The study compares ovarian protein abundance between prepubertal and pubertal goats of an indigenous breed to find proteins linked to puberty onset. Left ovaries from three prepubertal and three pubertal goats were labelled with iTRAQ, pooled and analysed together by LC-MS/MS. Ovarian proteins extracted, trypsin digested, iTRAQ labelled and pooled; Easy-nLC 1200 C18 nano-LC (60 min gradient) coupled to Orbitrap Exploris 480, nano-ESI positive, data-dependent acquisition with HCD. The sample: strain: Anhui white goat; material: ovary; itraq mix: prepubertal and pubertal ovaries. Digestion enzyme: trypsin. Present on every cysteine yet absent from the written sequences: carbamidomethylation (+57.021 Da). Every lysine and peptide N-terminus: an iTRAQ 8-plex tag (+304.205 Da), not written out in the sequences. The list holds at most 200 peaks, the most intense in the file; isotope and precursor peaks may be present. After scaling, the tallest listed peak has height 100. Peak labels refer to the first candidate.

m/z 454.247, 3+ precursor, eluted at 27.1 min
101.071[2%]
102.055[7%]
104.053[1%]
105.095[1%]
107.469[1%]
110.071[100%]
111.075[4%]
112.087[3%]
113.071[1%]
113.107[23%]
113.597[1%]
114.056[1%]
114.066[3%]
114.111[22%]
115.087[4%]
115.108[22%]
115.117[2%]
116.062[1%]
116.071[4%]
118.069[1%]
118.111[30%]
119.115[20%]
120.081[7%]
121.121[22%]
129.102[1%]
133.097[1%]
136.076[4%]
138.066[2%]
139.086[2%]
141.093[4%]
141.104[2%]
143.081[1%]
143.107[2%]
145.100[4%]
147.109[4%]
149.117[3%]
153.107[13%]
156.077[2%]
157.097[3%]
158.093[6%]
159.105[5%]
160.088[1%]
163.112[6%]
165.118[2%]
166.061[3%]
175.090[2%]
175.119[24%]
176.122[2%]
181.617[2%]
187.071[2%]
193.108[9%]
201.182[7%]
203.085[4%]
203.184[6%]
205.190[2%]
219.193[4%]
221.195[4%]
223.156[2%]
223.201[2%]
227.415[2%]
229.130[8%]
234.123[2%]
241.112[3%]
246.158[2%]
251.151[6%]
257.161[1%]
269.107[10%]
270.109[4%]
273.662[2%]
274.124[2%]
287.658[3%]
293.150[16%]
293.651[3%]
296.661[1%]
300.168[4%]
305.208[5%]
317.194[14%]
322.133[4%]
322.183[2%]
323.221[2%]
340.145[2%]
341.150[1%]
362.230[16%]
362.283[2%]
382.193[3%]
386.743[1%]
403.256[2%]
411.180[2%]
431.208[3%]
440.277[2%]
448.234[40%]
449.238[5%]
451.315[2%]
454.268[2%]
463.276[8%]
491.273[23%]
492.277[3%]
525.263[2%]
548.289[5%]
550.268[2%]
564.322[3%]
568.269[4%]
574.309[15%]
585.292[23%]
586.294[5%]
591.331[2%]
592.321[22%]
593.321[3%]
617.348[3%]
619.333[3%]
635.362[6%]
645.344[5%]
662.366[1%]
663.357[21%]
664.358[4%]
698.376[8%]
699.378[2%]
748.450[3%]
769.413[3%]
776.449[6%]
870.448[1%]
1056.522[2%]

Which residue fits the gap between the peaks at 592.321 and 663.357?
The interval measures 71.036 and matches alanine (A), residue mass 71.037.

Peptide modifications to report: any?
No, none.

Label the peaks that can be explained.
| m/z | ion |
|---|---|
| 175.12 | y1 +R |
| 246.16 | y2 +A |
| 317.19 | y3 +A |
| 448.23 | y4 +M |
| 585.29 | y5 +H |
| 293.15 | y5 2+ |
| 698.38 | y6 +L |
| 769.41 | y7 +A |
| 870.45 | y8 +T |
| 362.23 | b1 +G |
| 491.27 | b2 +E |
| 592.32 | b3 +T |
| 663.36 | b4 +A |
| 776.45 | b5 +L |
| 158.09 | y1-NH3 |
| 229.13 | y2-NH3 |
| 300.17 | y3-NH3 |
| 431.21 | y4-NH3 |
| 568.27 | y5-NH3 |
| 574.31 | b3-H2O |
| 645.34 | b4-H2O |
| 463.28 | a2 |
| 564.32 | a3 |
| 635.36 | a4 |
| 748.45 | a5 |
| 115.09 | internal-AA-CO |
| 143.08 | internal-AA |
| 175.09 | internal-MA-CO |
| 203.09 | internal-MA |
| 223.16 | internal-LH-CO |
| 241.11 | internal-HM-CO |
| 251.15 | internal-LH |
| 269.11 | internal-HM |
| 274.12 | internal-MAA |
| 340.15 | internal-HMA |
| 382.19 | internal-LHM |
| 411.18 | internal-HMAA |
| 102.06 | Imm-E |
| 104.05 | Imm-M |
| 110.07 | Imm-H |
| 112.09 | Imm-R-NH3 |
| 113.11 | reporter |
| 114.11 | reporter |
| 115.11 | reporter |
| 115.12 | reporter |
| 118.11 | reporter |
| 119.12 | reporter |
| 121.12 | reporter |
| 111.08 | Imm-H M+1 |
| 176.12 | y1 M+1 |
| 270.11 | internal-HM M+1 |
| 293.65 | y5 2+ M+1 |
| 449.24 | y4 M+1 |
| 492.28 | b2 M+1 |
| 586.29 | y5 M+1 |
| 593.32 | b3 M+1 |
| 664.36 | b4 M+1 |
| 699.38 | y6 M+1 |

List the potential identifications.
{"GETALHMAAR": "99%"}

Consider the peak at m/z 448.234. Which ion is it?
The signal at m/z 448.234 is annotated y4: the last 4 residues (MAAR), charge 1+.

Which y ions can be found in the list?
y1, y2, y3, y4, y5, y6, y7 and y8.

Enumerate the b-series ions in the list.
b1, b2, b3, b4 and b5.